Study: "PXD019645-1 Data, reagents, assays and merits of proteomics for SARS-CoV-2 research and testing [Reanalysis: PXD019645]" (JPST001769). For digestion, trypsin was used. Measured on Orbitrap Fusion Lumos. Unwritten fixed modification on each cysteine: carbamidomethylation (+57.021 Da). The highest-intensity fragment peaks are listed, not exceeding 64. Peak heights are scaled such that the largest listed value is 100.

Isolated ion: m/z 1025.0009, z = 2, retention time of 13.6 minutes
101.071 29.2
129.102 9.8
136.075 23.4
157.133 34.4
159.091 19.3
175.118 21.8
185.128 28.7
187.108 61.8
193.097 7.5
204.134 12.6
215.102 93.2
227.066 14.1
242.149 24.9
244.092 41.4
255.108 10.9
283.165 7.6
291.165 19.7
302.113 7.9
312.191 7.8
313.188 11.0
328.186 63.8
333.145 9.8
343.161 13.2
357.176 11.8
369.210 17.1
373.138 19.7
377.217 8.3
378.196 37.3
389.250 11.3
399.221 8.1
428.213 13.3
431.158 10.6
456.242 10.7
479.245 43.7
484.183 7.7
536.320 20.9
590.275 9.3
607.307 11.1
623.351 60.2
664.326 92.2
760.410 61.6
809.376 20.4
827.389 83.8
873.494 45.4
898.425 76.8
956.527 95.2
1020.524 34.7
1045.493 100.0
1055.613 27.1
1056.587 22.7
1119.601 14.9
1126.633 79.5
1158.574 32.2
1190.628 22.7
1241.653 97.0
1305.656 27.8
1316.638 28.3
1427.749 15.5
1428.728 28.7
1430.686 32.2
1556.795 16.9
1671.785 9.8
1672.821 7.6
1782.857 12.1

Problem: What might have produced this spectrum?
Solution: DVLAGYNGTIFAYGQTSSGK
Assignment confidence: 99%

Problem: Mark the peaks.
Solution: 1045.49 y(10) | 215.10 b(2) | 664.33 y(7) | 827.39 y(8) | 898.43 y(9) | 328.19 b(3) | 187.11 a(2) | 479.25 y(5) | 378.20 y(4) | 157.13 LA-CO internal | 1158.57 y(11) | 1430.69 y(14) | 101.07 immonium Q | 185.13 LA internal | 1316.64 y(13) | 242.15 LAG internal | 136.08 immonium Y | 809.38 y(8)-H2O | 291.17 y(3) | 204.13 y(2) | 607.31 y(6) | 456.24 b(5) | 129.10 y(1)-H2O | 1671.79 b(16) | 590.28 y(6)-NH3 | 399.22 b(4)

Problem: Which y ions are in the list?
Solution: y2, y3, y4, y5, y6, y7, y8, y9, y10, y11, y13 and y14.

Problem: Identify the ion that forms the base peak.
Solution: The ion observed at m/z 1045.493 is y(10). It represents the last 10 residues (FAYGQTSSGK), charge 1+.

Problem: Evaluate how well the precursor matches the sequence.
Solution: Calc. m/z 1024.9998, error +1.1 ppm.

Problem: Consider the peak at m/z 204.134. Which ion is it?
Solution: m/z 204.134, ion y(2), the last 2 residues (GK), charge 1+.